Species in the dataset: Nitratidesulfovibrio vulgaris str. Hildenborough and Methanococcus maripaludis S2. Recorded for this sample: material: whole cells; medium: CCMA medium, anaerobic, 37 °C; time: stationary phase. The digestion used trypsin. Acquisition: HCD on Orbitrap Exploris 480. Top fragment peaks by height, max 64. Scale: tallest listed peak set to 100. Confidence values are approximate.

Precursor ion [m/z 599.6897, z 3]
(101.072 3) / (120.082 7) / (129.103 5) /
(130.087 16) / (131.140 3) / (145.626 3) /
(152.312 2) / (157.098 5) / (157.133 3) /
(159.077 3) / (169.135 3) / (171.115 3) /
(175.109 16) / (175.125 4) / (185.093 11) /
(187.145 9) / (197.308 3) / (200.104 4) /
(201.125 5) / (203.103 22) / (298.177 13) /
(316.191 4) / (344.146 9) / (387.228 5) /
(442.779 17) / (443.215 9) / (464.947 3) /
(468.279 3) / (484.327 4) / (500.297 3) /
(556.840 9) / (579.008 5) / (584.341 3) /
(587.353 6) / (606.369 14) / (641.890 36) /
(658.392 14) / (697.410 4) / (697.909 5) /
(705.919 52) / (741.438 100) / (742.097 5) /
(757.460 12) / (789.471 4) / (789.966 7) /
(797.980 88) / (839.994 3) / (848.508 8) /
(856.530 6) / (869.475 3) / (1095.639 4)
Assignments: immonium Q (101.07), int. AV (171.12), a2+ (175.11), b2-H2O+ (185.09), int. AQ (200.10), b2+ (203.10), b3-H2O+ (298.18), b3+ (316.19), b4+ (387.23), y7++ (442.78), y4+ (484.33), y8++ (500.30), y9++ (556.84), y10++ (606.37), y11++ (641.89), y12-NH3++ (697.41), y12-NH3++ isotope (697.91), y12++ (705.92), y13++ (741.44), y14-NH3++ (789.47), y14-NH3++ isotope (789.97), y14++ (797.98), y15-NH3++ (839.99), y15++ (848.51), y9-NH3+ (1095.64)
Peptide: TTLAQAVLDRIMPLVR
Confidence: secure, 99%
Chemical formula: C79H141N23O22S | Theoretical neutral mass: 1796.0342 Da | Mass error: +7.3 ppm | Cleavages seen: 10 of 15 | Organism: Nitratidesulfovibrio vulgaris | Neutral mass: 1796.047 Da | Residues the ladder does not order: R10-M12, P13-R16